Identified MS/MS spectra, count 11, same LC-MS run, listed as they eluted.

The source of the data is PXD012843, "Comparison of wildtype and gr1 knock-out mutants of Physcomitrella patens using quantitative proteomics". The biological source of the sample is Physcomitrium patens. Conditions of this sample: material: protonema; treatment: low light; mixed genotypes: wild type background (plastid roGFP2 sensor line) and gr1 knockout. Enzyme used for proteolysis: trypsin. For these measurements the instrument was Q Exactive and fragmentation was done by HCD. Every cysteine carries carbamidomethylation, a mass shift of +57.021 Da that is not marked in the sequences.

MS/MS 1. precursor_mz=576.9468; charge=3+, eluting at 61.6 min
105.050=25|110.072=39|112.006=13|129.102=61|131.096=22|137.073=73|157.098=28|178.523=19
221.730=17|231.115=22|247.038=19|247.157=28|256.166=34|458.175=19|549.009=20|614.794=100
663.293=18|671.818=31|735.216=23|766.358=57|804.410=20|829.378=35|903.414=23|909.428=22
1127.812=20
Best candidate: GVVMNPIDHPHGGGEGR [90%]
Bonds covered: 6 of 16 | Protein match: Large ribosomal subunit protein uL2c (rpl2, P60407) | Precursor neutral mass: 1727.819 Da
Assigned peaks:
immonium H	110.072
a(2)	129.102
b(2)	157.098
VM internal	231.115
b(3)	256.166
y(12)²⁺	614.794
y(13)²⁺	671.818
y(8)	766.358
y(9)	903.414

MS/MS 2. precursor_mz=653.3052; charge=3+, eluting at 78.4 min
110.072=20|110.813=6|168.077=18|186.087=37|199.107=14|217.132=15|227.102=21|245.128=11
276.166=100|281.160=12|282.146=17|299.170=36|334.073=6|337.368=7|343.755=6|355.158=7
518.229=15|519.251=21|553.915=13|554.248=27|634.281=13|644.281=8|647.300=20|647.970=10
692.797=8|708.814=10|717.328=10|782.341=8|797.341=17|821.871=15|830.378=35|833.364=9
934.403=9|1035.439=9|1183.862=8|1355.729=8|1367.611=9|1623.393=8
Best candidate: QGLPEQNGVTHYDAGDTR [99%]
Bonds covered: 9 of 17 | Protein match: Photosystem I reaction center subunit V, chloroplastic (LOC112286277, A9SH79) | Precursor neutral mass: 1956.894 Da
Assigned peaks:
immonium H	110.072
b(2)-H2O	168.077
b(2)	186.087
PE-CO internal	199.107
PE internal	227.102
y(2)	276.166
b(3)-H2O	281.160
b(3)-NH3	282.146
b(3)	299.170
PEQ internal	355.158
y(9)²⁺	518.229
y(5)	519.251
y(15)³⁺	553.915
y(6)	634.281
y(12)-H2O²⁺	644.281
p-H2O³⁺	647.300
y(13)-NH3²⁺	708.814
y(13)²⁺	717.328
y(7)	797.341
y(15)-NH3²⁺	821.871
y(15)²⁺	830.378
b(16)-NH3²⁺	833.364
y(8)	934.403
y(9)	1035.439

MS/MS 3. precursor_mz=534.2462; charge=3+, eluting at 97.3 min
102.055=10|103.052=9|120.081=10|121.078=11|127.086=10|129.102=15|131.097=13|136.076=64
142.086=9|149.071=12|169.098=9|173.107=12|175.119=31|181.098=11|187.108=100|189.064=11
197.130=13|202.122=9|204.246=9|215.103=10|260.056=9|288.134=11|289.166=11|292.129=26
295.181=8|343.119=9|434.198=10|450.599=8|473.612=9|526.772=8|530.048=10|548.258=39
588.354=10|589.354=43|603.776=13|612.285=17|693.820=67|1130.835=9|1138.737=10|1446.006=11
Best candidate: DVYQVEEEYRDR [90%]
Bonds covered: 5 of 11 | Protein match: Thioredoxin domain-containing protein (LOC112275382, A0A2K1ILR2) | Precursor neutral mass: 1599.717 Da
Assigned peaks:
immonium E	102.055
immonium Y	136.076
y(1)	175.119
a(2)	187.108
b(2)	215.103
YQ internal	292.129
y(6)²⁺	434.198
y(8)²⁺	548.258
y(9)-NH3²⁺	603.776
y(9)²⁺	612.285
y(10)²⁺	693.820

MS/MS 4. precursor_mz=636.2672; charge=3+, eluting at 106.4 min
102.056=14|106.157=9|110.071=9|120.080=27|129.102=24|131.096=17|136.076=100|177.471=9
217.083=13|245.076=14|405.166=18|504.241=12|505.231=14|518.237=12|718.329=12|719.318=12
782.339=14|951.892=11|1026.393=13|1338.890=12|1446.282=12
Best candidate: DEDKFFEDYAESHM(ox)K [90%]
Bonds covered: 5 of 14 | Precursor neutral mass: 1905.780 Da
Assigned peaks:
immonium E	102.056
immonium H	110.071
immonium F	120.080
y(1)-H2O	129.102
immonium Y	136.076
a(2)	217.083
b(2)	245.076
y(4)	518.237
y(6)	718.329
b(6)	782.339
b(8)	1026.393

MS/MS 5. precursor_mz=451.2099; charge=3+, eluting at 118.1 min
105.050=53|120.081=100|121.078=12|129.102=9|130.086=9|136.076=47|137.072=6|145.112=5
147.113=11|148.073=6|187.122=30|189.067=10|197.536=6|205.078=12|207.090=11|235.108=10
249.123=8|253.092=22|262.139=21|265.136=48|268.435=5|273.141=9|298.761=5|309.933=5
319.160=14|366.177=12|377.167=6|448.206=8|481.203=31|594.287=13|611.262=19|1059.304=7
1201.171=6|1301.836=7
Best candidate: DHIDIFYADDK [99%]
Bonds covered: 9 of 10 | Precursor neutral mass: 1350.608 Da
Assigned peaks:
immonium F	120.081
y(1)-H2O	129.102
y(1)-NH3	130.086
immonium Y	136.076
y(1)	147.113
YA internal	235.108
b(2)	253.092
y(2)	262.139
b(3)	366.177
y(3)	377.167
y(4)	448.206
b(4)	481.203
b(5)	594.287
y(5)	611.262

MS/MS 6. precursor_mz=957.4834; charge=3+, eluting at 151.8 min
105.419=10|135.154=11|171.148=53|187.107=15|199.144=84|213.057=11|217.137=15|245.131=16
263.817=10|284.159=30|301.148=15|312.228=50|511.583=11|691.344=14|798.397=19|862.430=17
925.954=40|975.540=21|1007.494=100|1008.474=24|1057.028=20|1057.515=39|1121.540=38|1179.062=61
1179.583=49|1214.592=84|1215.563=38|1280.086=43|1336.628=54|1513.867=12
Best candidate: VVLMADEVYQQNVYQDERPFISAR [90%]
Bonds covered: 10 of 23 | Protein match: Aminotransferase class I/classII large domain-containing protein (LOC112282312, A9SC63) | Precursor neutral mass: 2869.428 Da
Assigned peaks:
a(2)	171.148
b(2)	199.144
LM-CO internal	217.137
LM internal	245.131
b(3)	312.228
y(11)²⁺	691.344
y(15)²⁺	925.954
y(8)	975.540
y(16)²⁺	1007.494
y(17)²⁺	1057.028
y(18)²⁺	1121.540
y(19)²⁺	1179.062
y(20)²⁺	1214.592
y(21)²⁺	1280.086
y(22)²⁺	1336.628

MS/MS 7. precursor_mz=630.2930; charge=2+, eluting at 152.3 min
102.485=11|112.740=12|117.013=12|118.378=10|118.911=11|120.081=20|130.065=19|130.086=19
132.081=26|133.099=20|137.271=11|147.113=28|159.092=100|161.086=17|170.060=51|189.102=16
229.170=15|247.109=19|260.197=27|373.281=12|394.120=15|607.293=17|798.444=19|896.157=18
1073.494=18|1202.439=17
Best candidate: WCDDYFLIK [99%]
Bonds covered: 5 of 8 | Precursor neutral mass: 1258.571 Da
Assigned peaks:
immonium F	120.081
y(1)-NH3	130.086
y(1)	147.113
immonium W	159.092
y(2)	260.197
y(3)	373.281
y(6)	798.444
y(8)	1073.494

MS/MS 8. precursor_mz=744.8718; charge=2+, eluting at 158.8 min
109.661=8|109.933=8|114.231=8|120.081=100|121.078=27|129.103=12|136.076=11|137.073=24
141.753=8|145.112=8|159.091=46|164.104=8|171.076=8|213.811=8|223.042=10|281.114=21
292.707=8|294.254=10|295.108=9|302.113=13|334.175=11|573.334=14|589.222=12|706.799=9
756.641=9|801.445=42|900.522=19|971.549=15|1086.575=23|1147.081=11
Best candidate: TDWDAVIDAEVVR [90%]
Bonds covered: 5 of 12 | Precursor neutral mass: 1487.729 Da
Assigned peaks:
immonium W	159.091
y(5)	573.334
b(5)	589.222
y(7)	801.445
y(9)	971.549
y(10)	1086.575

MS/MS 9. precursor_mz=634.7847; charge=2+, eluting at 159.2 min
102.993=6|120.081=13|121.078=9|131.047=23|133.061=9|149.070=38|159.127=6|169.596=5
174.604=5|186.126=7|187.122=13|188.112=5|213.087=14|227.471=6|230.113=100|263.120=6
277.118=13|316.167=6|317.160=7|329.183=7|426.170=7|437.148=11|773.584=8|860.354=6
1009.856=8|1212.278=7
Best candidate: FENICFEVPN [90%]
Bonds covered: 4 of 9 | Precursor neutral mass: 1267.555 Da
Assigned peaks:
immonium F	120.081
y(1)	133.061
y(2)-NH3	213.087
y(2)	230.113
b(2)	277.118
y(3)	329.183
CFE internal	437.148

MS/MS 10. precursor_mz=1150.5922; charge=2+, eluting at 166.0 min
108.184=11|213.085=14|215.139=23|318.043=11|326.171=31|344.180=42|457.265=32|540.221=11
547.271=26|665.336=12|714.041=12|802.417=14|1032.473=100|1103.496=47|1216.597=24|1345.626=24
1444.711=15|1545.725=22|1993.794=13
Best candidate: LTELLGQTVELAPDCIGDEVK [99%]
Bonds covered: 10 of 20 | Precursor neutral mass: 2299.170 Da
Assigned peaks:
PD internal	213.085
b(2)	215.139
b(3)-H2O	326.171
b(3)	344.180
b(4)	457.265
y(5)	547.271
y(9)	1032.473
y(10)	1103.496
y(11)	1216.597
y(12)	1345.626
y(13)	1444.711
y(14)	1545.725

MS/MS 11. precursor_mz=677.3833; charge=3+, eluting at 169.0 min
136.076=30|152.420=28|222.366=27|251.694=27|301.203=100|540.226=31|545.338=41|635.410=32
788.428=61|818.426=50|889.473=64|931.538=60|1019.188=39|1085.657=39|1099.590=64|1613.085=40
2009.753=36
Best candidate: VSLKDFQIPLTGADSIIGR [90%]
Bonds covered: 5 of 18 | Protein match: Superoxide dismutase [Cu-Zn] (PHYPA_025282, A0A2K1IVN7) | Precursor neutral mass: 2029.128 Da
Assigned peaks:
y(5)	545.338
y(8)	788.428
b(7)	818.426
y(9)	889.473
b(8)	931.538
y(11)	1099.590